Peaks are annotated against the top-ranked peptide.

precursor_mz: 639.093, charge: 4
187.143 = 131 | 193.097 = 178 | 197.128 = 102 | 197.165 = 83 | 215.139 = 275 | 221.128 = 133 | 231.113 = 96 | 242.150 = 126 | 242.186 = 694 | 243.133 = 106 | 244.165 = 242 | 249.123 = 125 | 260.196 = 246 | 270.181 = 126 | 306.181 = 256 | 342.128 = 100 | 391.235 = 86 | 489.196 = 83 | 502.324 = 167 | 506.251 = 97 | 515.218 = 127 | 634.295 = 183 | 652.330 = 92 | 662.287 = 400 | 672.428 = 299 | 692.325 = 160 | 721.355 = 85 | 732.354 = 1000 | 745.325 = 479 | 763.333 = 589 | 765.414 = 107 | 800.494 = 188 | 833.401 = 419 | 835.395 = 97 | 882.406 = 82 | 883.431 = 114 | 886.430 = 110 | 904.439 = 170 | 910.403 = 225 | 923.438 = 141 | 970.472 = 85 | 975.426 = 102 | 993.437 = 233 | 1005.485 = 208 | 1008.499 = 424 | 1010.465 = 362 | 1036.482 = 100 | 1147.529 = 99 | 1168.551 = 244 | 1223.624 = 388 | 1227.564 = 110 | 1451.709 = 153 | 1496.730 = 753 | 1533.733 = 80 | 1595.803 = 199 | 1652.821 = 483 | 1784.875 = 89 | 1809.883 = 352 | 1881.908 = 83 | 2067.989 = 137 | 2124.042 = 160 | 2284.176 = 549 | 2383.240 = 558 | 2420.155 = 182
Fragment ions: 242.150 AGL internal, 242.186 a2, 260.196 y2, 270.181 b2, 502.324 y4, 672.428 y6, 1496.730 b12, 1595.803 b13, 1652.821 b14, 2284.176 y21, 2383.240 y22
Candidate sequences:
- [Carbamidomethyl]-IVSRPEELREDDVGTGAGLLEIK	very weak, 35%
- another sequence or form	moderate, 65%
Precursor neutral mass: 2552.343 Da

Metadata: The sample was taken from Mus musculus. Conditions of this sample: strain: NOD; material: pancreatic islets. Protease: trypsin. Recorded on timsTOF. These are deconvoluted peaks, so an ion of higher charge, the precursor included, can appear at its 1+ m/z.